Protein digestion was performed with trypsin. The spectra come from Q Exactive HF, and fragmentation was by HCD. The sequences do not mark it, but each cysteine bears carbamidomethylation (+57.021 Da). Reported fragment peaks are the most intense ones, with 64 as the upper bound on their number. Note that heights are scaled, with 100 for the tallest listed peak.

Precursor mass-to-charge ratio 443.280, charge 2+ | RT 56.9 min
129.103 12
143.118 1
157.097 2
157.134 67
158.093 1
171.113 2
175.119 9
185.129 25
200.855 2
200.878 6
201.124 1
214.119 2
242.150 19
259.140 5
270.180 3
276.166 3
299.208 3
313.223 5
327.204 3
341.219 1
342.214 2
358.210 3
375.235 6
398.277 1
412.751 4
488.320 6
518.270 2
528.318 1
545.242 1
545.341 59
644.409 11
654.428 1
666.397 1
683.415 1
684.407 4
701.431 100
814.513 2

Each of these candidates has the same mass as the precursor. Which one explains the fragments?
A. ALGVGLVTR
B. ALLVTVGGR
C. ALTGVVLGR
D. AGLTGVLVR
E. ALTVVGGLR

A = ALGVGLVTR.

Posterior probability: 99%
Matched peaks:
- y1, 175.12
- y2, 276.17
- y3, 375.24
- y4, 488.32
- y5, 545.34
- y6, 644.41
- y7, 701.43
- y8, 814.51
- b2, 185.13
- b3, 242.15
- b4, 341.22
- y1-NH3, 158.09
- y2-NH3, 259.14
- y3-NH3, 358.21
- y5-NH3, 528.32
- y7-H2O, 683.42
- y7-NH3, 684.41
- y7-H2O(2+), 342.21
- a2, 157.13
- a4, 313.22
- internal GV-CO, 129.10
- internal LG-CO, 143.12
- internal GV, 157.10
- internal LG, 171.11
- internal VT, 201.12
- internal GVG, 214.12
- internal LGV, 270.18
- internal LGVG, 327.20